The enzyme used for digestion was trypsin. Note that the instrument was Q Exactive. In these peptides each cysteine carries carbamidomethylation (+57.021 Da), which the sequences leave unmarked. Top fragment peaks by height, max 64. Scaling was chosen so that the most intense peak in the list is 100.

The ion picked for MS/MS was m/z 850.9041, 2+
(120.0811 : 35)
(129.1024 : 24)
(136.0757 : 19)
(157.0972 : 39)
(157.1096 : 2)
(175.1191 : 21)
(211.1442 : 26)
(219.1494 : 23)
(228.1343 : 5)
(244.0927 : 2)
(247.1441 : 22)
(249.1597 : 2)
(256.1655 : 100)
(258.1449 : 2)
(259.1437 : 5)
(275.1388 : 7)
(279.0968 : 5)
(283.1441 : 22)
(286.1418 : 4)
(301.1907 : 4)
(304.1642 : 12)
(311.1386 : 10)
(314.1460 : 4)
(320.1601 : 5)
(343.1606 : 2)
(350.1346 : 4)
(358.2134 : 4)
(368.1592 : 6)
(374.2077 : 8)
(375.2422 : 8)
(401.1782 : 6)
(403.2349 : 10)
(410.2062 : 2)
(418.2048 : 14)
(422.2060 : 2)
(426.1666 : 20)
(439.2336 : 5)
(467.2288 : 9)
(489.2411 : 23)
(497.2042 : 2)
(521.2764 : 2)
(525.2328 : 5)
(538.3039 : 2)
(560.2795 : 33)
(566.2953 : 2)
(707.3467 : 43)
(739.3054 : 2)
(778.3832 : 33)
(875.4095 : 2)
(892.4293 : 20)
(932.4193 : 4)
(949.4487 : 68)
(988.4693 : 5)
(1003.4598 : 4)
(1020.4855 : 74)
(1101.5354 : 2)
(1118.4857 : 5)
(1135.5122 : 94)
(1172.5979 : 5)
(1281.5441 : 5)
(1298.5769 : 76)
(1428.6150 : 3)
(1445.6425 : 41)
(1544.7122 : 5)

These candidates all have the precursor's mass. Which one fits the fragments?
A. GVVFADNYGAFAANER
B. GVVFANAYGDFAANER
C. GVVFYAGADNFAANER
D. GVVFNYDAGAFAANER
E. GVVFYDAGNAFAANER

E fits best. b and y ions matched in the spectrum: 13 for A, 12 for B, 14 for C, 13 for D and 18 for E.

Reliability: 99%
Fragment assignments:
- 256.1655: b3
- 1135.5122: y11
- 1298.5769: y12
- 1020.4855: y10
- 949.4487: y9
- 707.3467: y6
- 1445.6425: y13
- 157.0972: b2
- 120.0811: immonium F
- 560.2795: y5
- 778.3832: y7
- 129.1024: a2
- 489.2411: y4
- 219.1494: int. VF-CO
- 283.1441: int. FY-CO
- 247.1441: int. VF
- 175.1191: y1
- 892.4293: y8
- 426.1666: int. FYD
- 136.0757: immonium Y
- 418.2048: y3
- 304.1642: y2
- 403.2349: b4
- 311.1386: int. FY
- 375.2422: a4
- 401.1782: y3-NH3
- 1544.7122: y14
- 1281.5441: y12-NH3
- 279.0968: int. YD
- 525.2328: int. VFYD
- 1118.4857: y11-NH3
- 1003.4598: y10-NH3
- 350.1346: int. YDA
- 932.4193: y9-NH3
- 314.1460: int. AGNA
- 1428.6150: y13-NH3
- 566.2953: b5
- 410.2062: int. VFY
- 497.2042: int. FYDA
- 157.1096: y1-H2O
- 538.3039: a5
- 244.0927: int. NE